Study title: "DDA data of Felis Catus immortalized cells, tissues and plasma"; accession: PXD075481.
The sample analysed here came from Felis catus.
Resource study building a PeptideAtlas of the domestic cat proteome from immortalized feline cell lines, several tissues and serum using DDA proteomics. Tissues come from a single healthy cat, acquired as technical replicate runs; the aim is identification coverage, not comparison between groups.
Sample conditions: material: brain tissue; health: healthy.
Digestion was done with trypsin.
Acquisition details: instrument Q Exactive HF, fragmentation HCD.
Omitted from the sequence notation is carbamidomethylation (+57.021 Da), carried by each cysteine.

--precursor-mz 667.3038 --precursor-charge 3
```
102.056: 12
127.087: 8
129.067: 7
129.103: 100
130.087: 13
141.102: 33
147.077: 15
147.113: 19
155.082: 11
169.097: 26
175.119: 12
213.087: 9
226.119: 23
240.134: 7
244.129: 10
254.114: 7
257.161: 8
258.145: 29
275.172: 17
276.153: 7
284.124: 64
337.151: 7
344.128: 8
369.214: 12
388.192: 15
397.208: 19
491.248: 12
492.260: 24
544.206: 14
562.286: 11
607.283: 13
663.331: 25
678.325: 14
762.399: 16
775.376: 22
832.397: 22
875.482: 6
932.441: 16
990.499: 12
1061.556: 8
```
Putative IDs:
- SGPGPGPASGSASSAGPADSVMR 90%
Modified residues: none | Molecular formula: C80H130N26O32S | Share of listed intensity explained: 17% | Bond coverage: 6 of 22 | From protein: Microtubule associated protein 6 (MAP6, A0ABI7ZTN6) | Protein positions: 102-124 | Species: Felis catus | Neutral mass: 1998.890 Da
Peak annotations: 175.119 y1, 388.192 y7^2, 492.260 y4, 607.283 y5, 678.325 y6, 775.376 y7, 832.397 y8
Probable co-eluting peptide: SSPADLVTATDQK, 2+, precursor 666.84. Ions: 147.113 y1, 275.172 y2, 491.248 y4, 562.286 y5, 663.331 y6, 762.399 y7, 875.482 y8